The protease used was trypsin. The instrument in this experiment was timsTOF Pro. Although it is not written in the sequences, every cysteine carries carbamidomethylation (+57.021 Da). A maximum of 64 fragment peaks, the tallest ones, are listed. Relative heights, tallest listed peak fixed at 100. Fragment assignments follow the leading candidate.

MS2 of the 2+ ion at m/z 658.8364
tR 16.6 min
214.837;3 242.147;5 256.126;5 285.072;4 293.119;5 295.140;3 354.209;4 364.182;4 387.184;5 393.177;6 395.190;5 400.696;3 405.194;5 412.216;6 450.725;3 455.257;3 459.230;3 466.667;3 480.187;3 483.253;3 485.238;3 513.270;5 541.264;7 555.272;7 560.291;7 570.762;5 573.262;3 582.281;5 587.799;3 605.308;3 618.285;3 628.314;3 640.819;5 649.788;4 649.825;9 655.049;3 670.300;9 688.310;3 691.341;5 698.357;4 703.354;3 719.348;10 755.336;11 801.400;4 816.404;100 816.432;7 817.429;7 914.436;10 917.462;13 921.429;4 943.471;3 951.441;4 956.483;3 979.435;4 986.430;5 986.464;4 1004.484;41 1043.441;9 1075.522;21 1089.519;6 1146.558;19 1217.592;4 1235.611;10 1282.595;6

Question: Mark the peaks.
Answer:
816.404: y7
1004.484: y9
1075.522: y10
1146.558: y11
719.348: y6
649.825: precursor-H2O++
670.300: internal PTDVEQ
387.184: y3-NH3
242.147: b3
1217.592: y12
986.464: y9-H2O
483.253: b6-H2O
459.230: y8++

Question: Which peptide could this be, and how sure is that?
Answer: VAAASTPTDVEQK (prob. 99%)

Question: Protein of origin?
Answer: Zona pellucida sperm-binding protein 3 (A0A8C2ETF0, Cyprinus carpio), residues 366 to 378; it is shared, with other genes numbering 1.